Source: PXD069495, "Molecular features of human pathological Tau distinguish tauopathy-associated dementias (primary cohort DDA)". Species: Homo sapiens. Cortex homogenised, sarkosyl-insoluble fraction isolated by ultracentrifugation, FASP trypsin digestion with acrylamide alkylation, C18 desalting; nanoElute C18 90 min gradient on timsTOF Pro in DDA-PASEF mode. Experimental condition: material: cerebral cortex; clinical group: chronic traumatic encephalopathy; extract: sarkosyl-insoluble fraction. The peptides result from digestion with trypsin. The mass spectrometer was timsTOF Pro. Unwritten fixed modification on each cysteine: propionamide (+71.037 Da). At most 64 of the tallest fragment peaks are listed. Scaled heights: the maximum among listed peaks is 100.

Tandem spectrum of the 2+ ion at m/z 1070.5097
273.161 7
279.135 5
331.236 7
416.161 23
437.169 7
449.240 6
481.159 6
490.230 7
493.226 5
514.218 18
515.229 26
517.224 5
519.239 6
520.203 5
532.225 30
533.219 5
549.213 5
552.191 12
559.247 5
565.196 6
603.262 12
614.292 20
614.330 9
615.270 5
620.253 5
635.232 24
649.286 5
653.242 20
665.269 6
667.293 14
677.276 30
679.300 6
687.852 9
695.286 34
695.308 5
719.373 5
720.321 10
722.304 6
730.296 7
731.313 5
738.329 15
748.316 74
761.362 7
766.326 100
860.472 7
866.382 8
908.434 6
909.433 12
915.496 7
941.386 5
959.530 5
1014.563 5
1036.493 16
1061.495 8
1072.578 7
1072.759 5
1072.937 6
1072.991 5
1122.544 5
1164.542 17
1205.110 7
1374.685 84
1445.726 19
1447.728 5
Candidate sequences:
- TLDSDYAPLQQFFVVMEH 99%
Mods: none; Formula: C98H142N22O30S; Calculated mass: 2138.9983 Da; Precursor mass error: +3.1 ppm; Intensity explained: 66%; Backbone bonds with an ion: 10 of 17; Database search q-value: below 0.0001; Source protein: Protein RUFY3 (RUFY3, Q7L099); Species: Homo sapiens; Precursor neutral mass: 2139.005 Da; Order taken from the database: T1-D5, P8-L9, M16-H18
Fragment annotation:
mz,ion
766.326,b7
1374.685,y11
748.316,b7-18
695.286,b6
677.276,b6-18
532.225,b5
515.229,y4
416.161,y3
614.292,y5
1445.726,y12
514.218,b5-18
1164.542,y9
1036.493,y8
738.329,a7
667.293,a6
687.852,y11^2
614.330,int(PLQQF)
1061.495,precursor-18^2
437.169,int(SDYA)
761.362,y6
908.434,y7
481.159,int(DSDY)